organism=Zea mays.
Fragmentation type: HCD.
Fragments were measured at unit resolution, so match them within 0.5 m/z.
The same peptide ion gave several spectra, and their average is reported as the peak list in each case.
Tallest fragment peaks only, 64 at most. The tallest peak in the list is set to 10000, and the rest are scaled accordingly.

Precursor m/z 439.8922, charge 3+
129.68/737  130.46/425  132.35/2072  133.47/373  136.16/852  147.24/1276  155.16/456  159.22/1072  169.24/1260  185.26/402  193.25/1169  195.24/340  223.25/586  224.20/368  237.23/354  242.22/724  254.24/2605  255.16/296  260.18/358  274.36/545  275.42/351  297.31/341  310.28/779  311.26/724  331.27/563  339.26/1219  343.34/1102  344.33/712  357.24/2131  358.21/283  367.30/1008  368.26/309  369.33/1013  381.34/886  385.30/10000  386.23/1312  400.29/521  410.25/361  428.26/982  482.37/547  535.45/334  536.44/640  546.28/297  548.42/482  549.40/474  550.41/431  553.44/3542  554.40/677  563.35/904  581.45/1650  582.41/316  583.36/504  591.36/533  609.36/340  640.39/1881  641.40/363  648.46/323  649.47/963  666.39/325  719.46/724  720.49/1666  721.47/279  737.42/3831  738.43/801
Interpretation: RPMPVPGSDAYK
P(correct): 0.99
Next best: none
Molecular formula: C58H92N16O17S | Theoretical neutral mass: 1316.6547 Da | Explained intensity: 59% | Order taken from the database: R1-P2, S8-D9
Peak assignments: 385.30: b3, 737.42: y7, 553.44: a5, 254.24: b2, 357.24: a3, 640.39: y6, 581.45: b5, 386.23: b3+i, 147.24: y1, 193.25: b3^2, 369.33: y7^2, 367.30: b3-H2O, 563.35: b5-H2O, 381.34: y3, 136.16: imm Y, 738.43: y7+i, 310.28: y2, 482.37: b4, 583.36: y5, 641.40: y6+i, 237.23: b2-NH3, 582.41: b5+i